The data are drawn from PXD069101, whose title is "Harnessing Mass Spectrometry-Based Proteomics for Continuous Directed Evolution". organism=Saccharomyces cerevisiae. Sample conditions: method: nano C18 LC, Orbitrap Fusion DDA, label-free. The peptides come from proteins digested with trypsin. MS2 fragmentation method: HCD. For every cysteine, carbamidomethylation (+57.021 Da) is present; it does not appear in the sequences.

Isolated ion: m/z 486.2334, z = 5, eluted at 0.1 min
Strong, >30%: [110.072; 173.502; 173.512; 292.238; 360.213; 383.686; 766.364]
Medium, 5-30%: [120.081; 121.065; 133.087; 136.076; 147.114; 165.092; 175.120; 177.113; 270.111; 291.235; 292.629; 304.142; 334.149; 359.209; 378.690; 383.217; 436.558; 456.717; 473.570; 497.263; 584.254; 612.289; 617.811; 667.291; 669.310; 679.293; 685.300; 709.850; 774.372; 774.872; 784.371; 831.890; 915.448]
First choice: PSHFDTVQLHAGQENPGDNAHR
Probability: 99%
Modified residues: none
Matched intensity: 52%
Bond coverage: 12 of 21
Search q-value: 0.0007
From protein: Homocysteine/cysteine synthase (MET17, P06106)
Location: 2-23
Protein's organism: Saccharomyces cerevisiae
Residues the ladder does not order: P1-D5, L9-Q13, A20-H21
Ions assigned: y1 +R at 175.120, y3 +AH at 383.217, y4 +N at 497.263, y5 +D at 612.289, y6 +G at 669.310, y7 +P at 766.364, y7^2 at 383.686, b5 at 584.254, b5^2 at 292.629, b6 +T at 685.300, b7 +V at 784.371, b8^2 +Q at 456.717, b13^2 at 709.850, b13^3 at 473.570, b14^2 +E at 774.372, b3-18 at 304.142, b6-18 at 667.291, b6-18^2 at 334.149, int. PGD at 270.111, imm(H) at 110.072, imm(F) at 120.081, b14^2 iso1 at 774.872